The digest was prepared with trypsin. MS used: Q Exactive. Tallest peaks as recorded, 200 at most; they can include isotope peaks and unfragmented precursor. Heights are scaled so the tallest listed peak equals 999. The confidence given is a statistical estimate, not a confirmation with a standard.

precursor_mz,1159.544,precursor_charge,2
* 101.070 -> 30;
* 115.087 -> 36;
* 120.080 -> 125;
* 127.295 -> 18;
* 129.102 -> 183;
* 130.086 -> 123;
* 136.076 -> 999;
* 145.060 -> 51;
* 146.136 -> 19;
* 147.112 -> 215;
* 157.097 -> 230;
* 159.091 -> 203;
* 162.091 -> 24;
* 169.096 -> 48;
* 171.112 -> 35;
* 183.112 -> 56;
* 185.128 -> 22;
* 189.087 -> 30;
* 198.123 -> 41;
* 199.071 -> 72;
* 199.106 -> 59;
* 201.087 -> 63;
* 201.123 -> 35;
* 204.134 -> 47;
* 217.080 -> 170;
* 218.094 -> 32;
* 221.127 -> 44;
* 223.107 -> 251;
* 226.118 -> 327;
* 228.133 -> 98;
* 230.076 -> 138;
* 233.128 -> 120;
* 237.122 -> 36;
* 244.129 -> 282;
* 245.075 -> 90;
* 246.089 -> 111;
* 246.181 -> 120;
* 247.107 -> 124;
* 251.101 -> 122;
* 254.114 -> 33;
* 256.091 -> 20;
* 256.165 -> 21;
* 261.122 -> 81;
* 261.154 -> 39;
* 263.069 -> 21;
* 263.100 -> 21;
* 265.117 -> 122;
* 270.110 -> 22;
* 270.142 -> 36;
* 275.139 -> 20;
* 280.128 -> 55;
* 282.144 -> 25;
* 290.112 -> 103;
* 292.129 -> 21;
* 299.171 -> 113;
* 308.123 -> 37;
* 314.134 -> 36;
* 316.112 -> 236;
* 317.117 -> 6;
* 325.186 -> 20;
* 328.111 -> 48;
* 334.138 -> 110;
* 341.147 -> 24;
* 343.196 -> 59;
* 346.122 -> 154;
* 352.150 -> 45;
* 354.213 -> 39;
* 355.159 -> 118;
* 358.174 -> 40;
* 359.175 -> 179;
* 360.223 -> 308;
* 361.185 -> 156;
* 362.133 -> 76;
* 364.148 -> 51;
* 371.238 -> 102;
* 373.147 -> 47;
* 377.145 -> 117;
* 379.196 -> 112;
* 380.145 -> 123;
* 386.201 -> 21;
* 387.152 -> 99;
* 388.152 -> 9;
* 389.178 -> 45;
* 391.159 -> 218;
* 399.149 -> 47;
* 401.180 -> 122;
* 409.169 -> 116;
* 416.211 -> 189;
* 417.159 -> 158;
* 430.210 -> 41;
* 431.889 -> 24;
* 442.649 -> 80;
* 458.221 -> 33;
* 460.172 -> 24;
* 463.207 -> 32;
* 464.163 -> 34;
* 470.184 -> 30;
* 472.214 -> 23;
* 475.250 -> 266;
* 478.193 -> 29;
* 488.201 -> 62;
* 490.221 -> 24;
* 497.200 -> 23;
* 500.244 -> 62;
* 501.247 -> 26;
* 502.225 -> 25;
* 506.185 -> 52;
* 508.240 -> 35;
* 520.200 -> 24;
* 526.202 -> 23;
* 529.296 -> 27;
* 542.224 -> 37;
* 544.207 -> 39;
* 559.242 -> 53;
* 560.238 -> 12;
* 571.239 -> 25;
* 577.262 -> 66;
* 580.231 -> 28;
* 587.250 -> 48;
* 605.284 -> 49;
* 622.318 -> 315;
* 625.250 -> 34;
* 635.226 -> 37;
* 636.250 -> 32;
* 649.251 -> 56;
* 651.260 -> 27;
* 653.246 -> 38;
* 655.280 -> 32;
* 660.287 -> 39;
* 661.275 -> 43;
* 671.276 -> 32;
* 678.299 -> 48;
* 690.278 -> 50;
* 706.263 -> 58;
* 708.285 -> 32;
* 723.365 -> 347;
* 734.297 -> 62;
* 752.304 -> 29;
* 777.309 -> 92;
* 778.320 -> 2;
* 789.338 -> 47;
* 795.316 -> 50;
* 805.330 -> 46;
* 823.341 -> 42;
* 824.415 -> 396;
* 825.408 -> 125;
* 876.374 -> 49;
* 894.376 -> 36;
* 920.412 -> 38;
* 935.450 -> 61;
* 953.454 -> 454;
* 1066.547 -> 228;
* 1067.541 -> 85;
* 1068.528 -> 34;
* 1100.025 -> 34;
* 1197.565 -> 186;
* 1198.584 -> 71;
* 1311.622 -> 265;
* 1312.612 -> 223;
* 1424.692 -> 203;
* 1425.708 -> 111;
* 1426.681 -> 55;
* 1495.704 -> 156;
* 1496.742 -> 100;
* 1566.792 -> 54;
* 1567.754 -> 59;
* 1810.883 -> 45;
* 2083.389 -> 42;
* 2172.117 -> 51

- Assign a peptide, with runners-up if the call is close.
  VGSYTDEAALNMIETTFDNVK (confidence 99%)

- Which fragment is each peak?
  136.08 imm Y, 953.45 y8, 824.42 y7, 723.37 y6, 226.12 b3-H2O, 622.32 y5, 360.22 y3, 244.13 b3, 475.25 y4, 1311.62 y11, 223.11 internal-SY-CO, 316.11 internal-DEA, 157.10 b2, 1066.55 y9, 147.11 y1, 129.10 a2, 359.18 internal-LNM, 217.08 internal-TD, 417.16 internal-TDEA, 346.12 internal-TDE, 230.08 internal-DN, 120.08 imm F, 247.11 internal-YT-H2O, 130.09 y1-NH3, 380.15 internal-YTD, 265.12 internal-YT, 251.10 internal-SY, 246.18 y2, 377.15 internal-FDN, 409.17 internal-GSYT, 299.17 internal-ALN, 246.09 internal-NM, 334.14 internal-SYT-H2O, 290.11 internal-GSY-H2O, 387.15 internal-DEAA, 228.13 internal-LN, 245.08 internal-DE, 1067.54 y9 M+1, 362.13 internal-YTD-H2O, 199.07 internal-TD-H2O, 201.09 internal-EA, 734.30 b7-H2O, 935.45 y8-H2O, 343.20 y3-NH3, 1566.79 y14, 364.15 internal-TFD, 145.06 internal-GS, 876.37 b9-H2O, 328.11 internal-TDE-H2O, 805.33 b8-H2O, 352.15 internal-SYT, 389.18 b4-H2O, 823.34 b8, 430.21 internal-ALNM, 308.12 internal-GSY, 894.38 b9, 237.12 internal-YT-CO, 508.24 b5, 458.22 y4-NH3, 218.09 internal-NM-CO, 189.09 internal-TD-CO, 752.30 b7, 478.19 internal-TFDN, 185.13 internal-AL, 263.10 internal-FD, 256.17 internal-AAL, 388.15 internal-DEAA M+1, 317.12 internal-DEA M+1

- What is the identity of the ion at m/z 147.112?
  The peak at m/z 147.112 comes from y1, that is, the last residue (K), charge 1+.

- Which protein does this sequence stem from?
  D-lactate dehydrogenase (HMPREF9195_01426, A0AA87NM46, Treponema medium), residues 298 to 318.